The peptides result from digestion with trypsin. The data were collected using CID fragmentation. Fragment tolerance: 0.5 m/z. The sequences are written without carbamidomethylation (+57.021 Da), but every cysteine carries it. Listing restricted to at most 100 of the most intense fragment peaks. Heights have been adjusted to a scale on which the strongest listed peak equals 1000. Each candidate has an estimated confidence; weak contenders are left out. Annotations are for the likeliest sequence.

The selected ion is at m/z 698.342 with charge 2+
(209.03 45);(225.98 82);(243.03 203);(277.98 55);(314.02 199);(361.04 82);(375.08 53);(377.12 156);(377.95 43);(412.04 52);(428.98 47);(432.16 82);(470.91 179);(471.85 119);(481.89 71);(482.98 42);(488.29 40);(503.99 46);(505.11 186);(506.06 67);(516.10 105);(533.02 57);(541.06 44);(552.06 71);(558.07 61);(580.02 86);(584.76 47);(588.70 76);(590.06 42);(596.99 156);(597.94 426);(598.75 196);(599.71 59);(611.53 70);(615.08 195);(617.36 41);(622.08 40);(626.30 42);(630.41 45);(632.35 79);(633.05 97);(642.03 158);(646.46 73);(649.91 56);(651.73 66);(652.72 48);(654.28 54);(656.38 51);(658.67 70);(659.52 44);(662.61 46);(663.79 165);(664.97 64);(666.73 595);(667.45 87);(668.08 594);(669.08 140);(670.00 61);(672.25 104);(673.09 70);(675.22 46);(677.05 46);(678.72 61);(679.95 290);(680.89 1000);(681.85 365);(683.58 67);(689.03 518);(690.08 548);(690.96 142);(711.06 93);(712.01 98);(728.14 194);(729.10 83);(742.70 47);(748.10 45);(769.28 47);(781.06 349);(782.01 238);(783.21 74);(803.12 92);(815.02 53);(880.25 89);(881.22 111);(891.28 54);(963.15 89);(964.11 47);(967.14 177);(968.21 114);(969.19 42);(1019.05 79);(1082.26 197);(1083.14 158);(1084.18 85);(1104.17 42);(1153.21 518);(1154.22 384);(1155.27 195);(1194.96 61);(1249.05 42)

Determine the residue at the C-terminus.
K = lysine.

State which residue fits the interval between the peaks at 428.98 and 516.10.
Measured gap 87.12 versus residue mass 87.03: a match to serine (S).

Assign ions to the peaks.
y3 +TEK at 377.12, y4 +Q at 505.11, y5 +Y at 668.08, y6 +I at 781.06, y7 +V at 880.25, y8 +S at 967.14, y9 +D at 1082.26, y10 +A at 1153.21, b2 +NQ at 243.03, b3 +A at 314.02, b4 +D at 428.98, b5 +S at 516.10, b6 +V at 615.08, b7 +I at 728.14, b8 +Y at 891.28, b2-NH3 at 225.98, b4-NH3 at 412.04, b6-H2O at 596.99, b6-NH3 at 597.94, b7-NH3 at 711.06, precursor-H2O++ at 689.03, precursor-NH3++ at 690.08, y3 iso1 at 377.95, y4 iso1 at 506.06, b6-NH3 iso1 at 598.75, y5 iso1 at 669.08, b7 iso1 at 729.10, y8 iso1 at 968.21, y9 iso1 at 1083.14, y10 iso1 at 1154.22

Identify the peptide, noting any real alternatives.
NQADSVIYQTEK
Certainty: 99%

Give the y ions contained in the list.
y3, y4, y5, y6, y7, y8, y9 and y10.

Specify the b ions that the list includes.
b2, b3, b4, b5, b6, b7 and b8.

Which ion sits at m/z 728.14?
That's b7 at m/z 728.14, in other words the first 7 residues (NQADSVI), charge 1+.

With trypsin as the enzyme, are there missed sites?
None.